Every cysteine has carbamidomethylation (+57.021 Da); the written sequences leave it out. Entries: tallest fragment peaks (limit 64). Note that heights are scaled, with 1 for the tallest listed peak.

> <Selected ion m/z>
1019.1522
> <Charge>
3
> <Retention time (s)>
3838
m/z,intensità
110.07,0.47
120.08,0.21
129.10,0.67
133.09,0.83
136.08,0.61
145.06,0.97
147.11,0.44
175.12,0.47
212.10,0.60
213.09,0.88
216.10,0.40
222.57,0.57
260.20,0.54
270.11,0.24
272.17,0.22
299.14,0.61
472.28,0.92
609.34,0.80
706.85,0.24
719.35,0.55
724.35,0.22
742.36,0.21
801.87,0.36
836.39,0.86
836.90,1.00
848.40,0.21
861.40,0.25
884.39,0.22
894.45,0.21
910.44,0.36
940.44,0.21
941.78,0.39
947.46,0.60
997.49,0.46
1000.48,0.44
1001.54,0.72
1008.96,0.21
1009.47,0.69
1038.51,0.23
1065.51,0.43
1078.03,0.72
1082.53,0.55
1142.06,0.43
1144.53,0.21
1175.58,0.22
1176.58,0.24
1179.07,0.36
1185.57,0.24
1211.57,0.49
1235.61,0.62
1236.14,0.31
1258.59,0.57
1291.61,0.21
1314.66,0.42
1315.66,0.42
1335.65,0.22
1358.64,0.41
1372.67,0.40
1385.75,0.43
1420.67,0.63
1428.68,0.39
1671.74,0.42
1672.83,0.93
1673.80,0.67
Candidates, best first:
1. SGAPDGTLNIIHGQHEAVNFICDHPDIK (confidence 90%)
PTMs: only the fixed ones
Calculated mass: 3054.4618 Da
Mass error: -8.8 ppm
Matched intensity: 41%
Backbone bonds with an ion: 18 of 27
Species: Homo sapiens
Assigned peaks:
147.11,y1
260.20,y2
472.28,y4
609.34,y5
724.35,y6
884.39,y7
997.49,y8
1144.53,y9
1258.59,y10
1428.68,y12
940.44,y16++
1008.96,y17++
1065.51,y18++
1179.07,y20++
1235.61,y21++
1314.66,y23++
1420.67,y25++
145.06,b2
216.10,b3
1176.58,b12
129.10,y1-H2O
947.46,b19-H2O++
1078.03,b21-NH3++
270.11,int. PDG
110.07,Imm-H
120.08,Imm-F

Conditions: Sampled organism(s): Homo sapiens. Conditions of this sample: material: liver tissue; method: LC-MS/MS, Q Exactive HF. Acquired with HCD fragmentation.